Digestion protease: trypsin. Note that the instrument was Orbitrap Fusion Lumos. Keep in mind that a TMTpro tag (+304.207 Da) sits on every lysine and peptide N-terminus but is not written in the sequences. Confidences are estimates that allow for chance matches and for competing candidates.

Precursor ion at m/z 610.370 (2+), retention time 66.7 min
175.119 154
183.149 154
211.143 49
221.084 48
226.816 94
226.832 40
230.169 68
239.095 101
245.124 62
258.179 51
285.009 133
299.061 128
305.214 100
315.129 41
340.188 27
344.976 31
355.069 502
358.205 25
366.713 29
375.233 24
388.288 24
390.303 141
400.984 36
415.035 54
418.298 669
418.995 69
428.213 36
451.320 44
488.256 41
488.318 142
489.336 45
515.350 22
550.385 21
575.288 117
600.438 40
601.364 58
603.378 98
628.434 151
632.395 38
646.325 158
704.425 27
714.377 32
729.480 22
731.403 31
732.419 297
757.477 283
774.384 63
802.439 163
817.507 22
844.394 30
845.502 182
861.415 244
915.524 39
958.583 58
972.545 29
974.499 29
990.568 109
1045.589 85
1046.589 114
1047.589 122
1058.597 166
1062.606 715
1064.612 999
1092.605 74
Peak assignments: y1 +R (175.12), y3 +LS (375.23), y4 +L (488.32), y6 +NE (731.40), y7 +A (802.44), b1 +I (418.30), b2 +A (489.34), b3 +N (603.38), b4 +E (732.42), b5 +L (845.50), b6 +L (958.58), y2-NH3 (245.12), y3-NH3 (358.21), y6-NH3 (714.38), a1 (390.30), a4 (704.43), a5 (817.51), precursor-H2O++ (601.36), int(ANE) (315.13), int(ANEL) (428.21), cleaved tag (305.21)
Best hit: IANELLSR (prob. 0.99)
Molecular formula: C47[13C]7H95N13[15N]2O16; Calculated mass: 1218.7257 Da; Share of listed intensity explained: 31%; Precursor neutral mass: 1218.725 Da; Stretches of unproven order: none
Probable co-eluting peptide: LPIEPISQASANQR (3+, m/z 610.01): y4 (488.26), b2 (515.35), y5 (575.29), b3 (628.43), y6 (646.33), b4 (757.48), y7 (774.38), y8 (861.42), y9 (974.50)